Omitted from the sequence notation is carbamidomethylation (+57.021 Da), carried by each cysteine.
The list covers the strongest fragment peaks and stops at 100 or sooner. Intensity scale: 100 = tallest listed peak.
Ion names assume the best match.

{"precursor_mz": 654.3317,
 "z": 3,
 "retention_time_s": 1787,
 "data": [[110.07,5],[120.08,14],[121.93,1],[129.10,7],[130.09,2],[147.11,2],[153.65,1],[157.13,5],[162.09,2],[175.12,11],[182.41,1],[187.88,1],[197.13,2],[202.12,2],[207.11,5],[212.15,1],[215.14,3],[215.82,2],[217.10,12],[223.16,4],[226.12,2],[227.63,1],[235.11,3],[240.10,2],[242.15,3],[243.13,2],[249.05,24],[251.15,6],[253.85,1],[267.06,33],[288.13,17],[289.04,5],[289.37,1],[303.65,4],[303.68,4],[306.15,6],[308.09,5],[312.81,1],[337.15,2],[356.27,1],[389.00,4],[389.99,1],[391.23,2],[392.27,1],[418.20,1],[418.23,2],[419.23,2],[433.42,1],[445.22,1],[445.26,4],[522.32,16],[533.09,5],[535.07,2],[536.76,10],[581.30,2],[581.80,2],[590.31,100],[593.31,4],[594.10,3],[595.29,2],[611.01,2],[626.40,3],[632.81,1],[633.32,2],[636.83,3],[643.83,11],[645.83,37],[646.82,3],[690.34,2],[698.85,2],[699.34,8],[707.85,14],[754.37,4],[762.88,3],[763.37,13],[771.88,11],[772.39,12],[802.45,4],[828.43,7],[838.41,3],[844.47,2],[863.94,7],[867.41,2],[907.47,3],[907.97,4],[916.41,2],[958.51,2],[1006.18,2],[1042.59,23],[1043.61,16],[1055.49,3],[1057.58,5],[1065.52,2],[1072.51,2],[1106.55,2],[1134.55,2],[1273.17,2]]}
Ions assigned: 288.13 b3-H2O; 707.85 y12++; 120.08 imm F; 763.37 y13-NH3++; 772.39 y13++ M+1; 217.10 b2-H2O; 175.12 y1; 771.88 y13++; 643.83 y11++; 536.76 y9++; 699.34 y12-NH3++; 828.43 y14++; 863.94 y15++; 306.15 b3; 207.11 a2; 907.97 y16++ M+1; 593.31 y10++; 445.26 y3; 235.11 b2; 907.47 y16++; 762.88 y13-H2O++; 1055.49 y9-NH3; 1072.51 y9; 698.85 y12-H2O++; 419.23 b4; 391.23 a4
Top hit: FSALQQTLPAENTDNRR
Estimated probability: 99%
Precursor error: -1.5 ppm; Explained intensity: 32%; From protein: Eukaryotic translation initiation factor 4 gamma 1 (Eif4g1, Q6NZJ6); Position in protein: 1125-1141; Measured neutral mass: 1959.973 Da

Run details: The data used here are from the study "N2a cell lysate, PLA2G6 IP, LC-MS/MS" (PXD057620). Sampled organism(s): Mus musculus. Recorded for this sample: strain: N2a; material: cell lysate; treatment: PLA2G6 antibody pull-down; medium: DMEM with 10% fetal bovine serum; extract: co-immunoprecipitation, in-gel trypsin digest. The enzyme used for digestion was trypsin. Fragmentation: HCD; instrument: Q Exactive.